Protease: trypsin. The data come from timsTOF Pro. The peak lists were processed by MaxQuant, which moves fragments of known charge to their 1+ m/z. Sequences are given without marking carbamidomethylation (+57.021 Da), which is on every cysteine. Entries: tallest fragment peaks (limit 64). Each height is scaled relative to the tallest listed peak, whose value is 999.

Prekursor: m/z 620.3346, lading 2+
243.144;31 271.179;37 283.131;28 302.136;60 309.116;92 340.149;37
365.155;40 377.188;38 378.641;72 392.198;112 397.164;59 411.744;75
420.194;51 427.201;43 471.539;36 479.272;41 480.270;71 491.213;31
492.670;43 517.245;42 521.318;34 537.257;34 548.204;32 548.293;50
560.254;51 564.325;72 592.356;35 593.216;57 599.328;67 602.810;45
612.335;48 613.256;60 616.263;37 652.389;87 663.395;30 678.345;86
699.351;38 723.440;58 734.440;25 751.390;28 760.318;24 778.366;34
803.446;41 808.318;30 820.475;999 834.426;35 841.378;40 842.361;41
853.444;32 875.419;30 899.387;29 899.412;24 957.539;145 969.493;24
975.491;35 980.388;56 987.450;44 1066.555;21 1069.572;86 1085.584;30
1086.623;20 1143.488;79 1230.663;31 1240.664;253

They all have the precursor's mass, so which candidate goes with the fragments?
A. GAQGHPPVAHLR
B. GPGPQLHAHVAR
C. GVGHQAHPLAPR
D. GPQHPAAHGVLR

Option D: GPQHPAAHGVLR. Matched b and y fragment ions: 0 for A, 1 for B, 0 for C and 9 for D.

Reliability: confident, 99%
Assigned peaks: y(2)-NH3 (271.18), b(4) (420.19), b(9)²⁺ (427.20), y(9)²⁺ (479.27), b(5) (517.25), y(5)-NH3 (564.33), y(6) (652.39), y(7) (723.44), b(8)-H2O (778.37), y(8)-NH3 (803.45), y(8) (820.48), y(9) (957.54), y(10) (1085.58)